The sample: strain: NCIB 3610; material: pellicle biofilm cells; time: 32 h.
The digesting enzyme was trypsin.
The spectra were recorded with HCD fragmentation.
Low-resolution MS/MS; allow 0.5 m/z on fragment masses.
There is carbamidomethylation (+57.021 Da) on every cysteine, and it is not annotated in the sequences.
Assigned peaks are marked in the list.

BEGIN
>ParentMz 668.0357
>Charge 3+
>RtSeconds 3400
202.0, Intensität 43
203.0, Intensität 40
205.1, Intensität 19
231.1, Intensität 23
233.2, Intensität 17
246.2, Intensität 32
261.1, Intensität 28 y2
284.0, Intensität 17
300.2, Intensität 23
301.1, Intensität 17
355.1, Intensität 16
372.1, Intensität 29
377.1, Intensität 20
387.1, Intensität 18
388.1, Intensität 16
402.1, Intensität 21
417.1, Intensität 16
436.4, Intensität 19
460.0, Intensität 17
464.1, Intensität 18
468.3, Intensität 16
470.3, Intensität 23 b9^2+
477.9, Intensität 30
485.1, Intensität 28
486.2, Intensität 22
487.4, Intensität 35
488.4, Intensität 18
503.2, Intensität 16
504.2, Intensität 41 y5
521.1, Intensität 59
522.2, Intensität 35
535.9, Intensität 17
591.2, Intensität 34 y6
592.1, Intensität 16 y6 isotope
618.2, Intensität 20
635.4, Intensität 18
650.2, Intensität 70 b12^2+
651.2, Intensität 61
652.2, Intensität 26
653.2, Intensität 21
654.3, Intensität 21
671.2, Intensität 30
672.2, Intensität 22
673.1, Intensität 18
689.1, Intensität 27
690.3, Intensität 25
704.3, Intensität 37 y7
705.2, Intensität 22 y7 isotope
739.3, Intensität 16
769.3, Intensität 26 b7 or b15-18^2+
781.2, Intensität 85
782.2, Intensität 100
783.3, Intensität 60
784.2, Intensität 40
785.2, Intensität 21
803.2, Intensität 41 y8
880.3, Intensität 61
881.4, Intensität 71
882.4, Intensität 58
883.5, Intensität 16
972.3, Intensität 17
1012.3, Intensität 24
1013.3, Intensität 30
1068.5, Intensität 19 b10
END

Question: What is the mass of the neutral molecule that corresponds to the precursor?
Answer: 2001.085 Da, the result of (m/z minus 1.00728) times 3.

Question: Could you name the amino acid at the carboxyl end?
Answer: That is lysine (K).

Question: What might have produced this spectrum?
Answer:
1. TTKPVLEVAEMVLSGSVNK, almost certain, 99%

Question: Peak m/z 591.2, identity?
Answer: At m/z 591.2: y6, corresponding to the last 6 residues (SGSVNK), charge 1+.